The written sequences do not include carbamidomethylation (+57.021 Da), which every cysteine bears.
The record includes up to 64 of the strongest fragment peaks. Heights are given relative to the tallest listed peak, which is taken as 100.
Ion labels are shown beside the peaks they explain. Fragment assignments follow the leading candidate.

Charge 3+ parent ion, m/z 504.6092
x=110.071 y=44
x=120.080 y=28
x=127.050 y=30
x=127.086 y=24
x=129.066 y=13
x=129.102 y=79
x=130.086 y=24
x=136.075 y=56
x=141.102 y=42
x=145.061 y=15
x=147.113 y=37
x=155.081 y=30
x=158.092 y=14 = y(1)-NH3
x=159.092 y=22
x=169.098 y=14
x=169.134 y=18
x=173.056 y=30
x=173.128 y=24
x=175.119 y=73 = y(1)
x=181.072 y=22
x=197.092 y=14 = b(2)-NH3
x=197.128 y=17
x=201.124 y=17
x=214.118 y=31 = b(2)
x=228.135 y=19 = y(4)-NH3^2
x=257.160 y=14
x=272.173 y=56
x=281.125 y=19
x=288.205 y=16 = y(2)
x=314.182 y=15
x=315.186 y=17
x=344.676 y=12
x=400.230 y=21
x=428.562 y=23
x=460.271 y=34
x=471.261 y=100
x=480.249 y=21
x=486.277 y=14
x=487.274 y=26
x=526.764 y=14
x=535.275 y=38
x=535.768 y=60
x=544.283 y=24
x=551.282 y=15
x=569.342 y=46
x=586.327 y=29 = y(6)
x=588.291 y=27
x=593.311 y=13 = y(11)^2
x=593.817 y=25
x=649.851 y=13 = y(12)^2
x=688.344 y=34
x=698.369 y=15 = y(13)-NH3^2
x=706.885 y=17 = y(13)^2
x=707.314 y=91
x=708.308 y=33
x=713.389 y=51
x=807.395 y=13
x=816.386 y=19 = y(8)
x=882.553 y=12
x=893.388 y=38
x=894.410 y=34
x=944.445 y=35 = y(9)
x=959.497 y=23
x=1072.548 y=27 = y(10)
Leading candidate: VNLIKQDDGGSPIR
How sure: 0.99
PTMs: none | Monoisotopic mass: 1510.8104 Da | Precursor mass error: -3.0 ppm | Matched intensity: 18% | Neutral mass: 1510.806 Da

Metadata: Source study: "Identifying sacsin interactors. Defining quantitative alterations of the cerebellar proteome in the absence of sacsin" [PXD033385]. Species listed for the study: Homo sapiens and Mus musculus. The study asks what sacsin, the protein lost in the neurodegenerative ataxia ARSACS, does in neurons. Endogenous sacsin was immunoprecipitated from SH-SY5Y cells differentiated into neurons, with SACS knockout cells as the negative control, to find its interactors. Label-free proteomics compared cerebella of 5-month-old Sacs knockout and wild-type mice (3 each, each injected twice). Conditions of this sample: strain: C57BL/6; material: cerebellum; genotype: wild type; extract: whole tissue lysate (8 M urea); method: Orbitrap Exploris 480. Peptides were generated by digestion with trypsin. Method used for fragmentation: HCD.